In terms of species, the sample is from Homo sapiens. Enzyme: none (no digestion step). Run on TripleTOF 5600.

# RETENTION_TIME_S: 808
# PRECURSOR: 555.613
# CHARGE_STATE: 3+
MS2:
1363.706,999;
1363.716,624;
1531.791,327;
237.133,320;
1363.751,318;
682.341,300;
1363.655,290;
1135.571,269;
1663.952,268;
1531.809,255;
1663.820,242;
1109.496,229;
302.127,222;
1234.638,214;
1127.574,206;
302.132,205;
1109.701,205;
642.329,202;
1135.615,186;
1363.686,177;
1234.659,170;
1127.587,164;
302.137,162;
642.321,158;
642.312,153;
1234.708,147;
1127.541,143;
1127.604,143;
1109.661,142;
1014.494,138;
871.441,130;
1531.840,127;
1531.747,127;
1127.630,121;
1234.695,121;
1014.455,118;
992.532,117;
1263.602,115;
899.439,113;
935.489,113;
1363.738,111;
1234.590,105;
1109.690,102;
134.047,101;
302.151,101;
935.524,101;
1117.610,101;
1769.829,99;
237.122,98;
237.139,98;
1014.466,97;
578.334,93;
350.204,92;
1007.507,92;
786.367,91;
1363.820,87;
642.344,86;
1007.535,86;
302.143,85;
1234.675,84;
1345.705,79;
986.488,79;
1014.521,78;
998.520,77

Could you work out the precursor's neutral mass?
Neutral mass: 1663.817 Da; formula: (m/z − 1.00728) × 3.

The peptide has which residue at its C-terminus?
D, aspartate.

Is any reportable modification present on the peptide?
No modifications to list.

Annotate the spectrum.
y1 at 134.047, b2 at 237.133, y3 at 302.137, b5 at 578.334, b9 at 1007.535, b11 at 1234.659, b12-H2O at 1345.705, b12 at 1363.706, b14 at 1531.791

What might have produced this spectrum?
VHIDIADRSQVEPAD
How sure: 0.99

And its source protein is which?
Phosphatidylinositol transfer protein beta isoform (PITPNB, P48739), residues 139 to 153.

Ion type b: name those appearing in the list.
b2, b5, b9, b11, b12 and b14.